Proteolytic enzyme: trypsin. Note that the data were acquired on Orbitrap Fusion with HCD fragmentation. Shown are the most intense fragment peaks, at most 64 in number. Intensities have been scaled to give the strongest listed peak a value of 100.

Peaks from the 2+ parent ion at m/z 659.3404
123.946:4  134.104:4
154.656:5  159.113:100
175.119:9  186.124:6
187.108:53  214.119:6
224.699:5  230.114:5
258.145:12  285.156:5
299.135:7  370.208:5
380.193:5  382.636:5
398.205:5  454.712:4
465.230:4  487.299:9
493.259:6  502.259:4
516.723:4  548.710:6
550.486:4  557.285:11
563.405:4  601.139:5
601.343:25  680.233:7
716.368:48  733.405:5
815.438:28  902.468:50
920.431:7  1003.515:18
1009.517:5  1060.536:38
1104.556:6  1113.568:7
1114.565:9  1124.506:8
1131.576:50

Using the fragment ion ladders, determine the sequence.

The neutral mass of the precursor (m/z 659.3404, 2+) is 1316.666 Da.

Starting from water plus a proton (19.018), the y series reads from the C-terminus:
y1 175.119: +156.101 = R
y ion 487.299: +312.180 = a stretch that the mass alone does not identify
y ion 601.343: +114.044 = N
y ion 716.368: +115.025 = D
y ion 815.438: +99.070 = V
y ion 902.468: +87.030 = S
y ion 1003.515: +101.047 = T
y ion 1060.536: +57.021 = G
y ion 1131.576: +71.040 = A
Final y -> MH+: 186.10 = perhaps W, or S + V (order unknown)

b series, read from the N-terminus, beginning at a proton (1.007):
b2 187.108: +186.101 = perhaps S + V (order unknown)
b3 258.145: +71.037 = A

Result: [186.101 Da]AGTSVDN[312.180 Da]R, incomplete where a mass is shown.

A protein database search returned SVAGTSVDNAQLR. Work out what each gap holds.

The gap of 186.101 is SV, calculated 186.100.
The gap of 312.180 is AQL, calculated 312.180.
Whole peptide: calculated 1316.668 Da, measured 1316.666.

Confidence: very high
Assigned peaks: 175.119 = y1 | 487.299 = y4 | 601.343 = y5 | 716.368 = y6 | 815.438 = y7 | 902.468 = y8 | 1003.515 = y9 | 502.259 = y9^2 | 1060.536 = y10 | 1131.576 = y11 | 187.108 = b2 | 258.145 = b3 | 493.259 = y9-18^2 | 1113.568 = y11-18 | 557.285 = y11-18^2 | 398.205 = b5-18 | 159.113 = a2 | 230.114 = internal-AGT | 1114.565 = y11-18 13C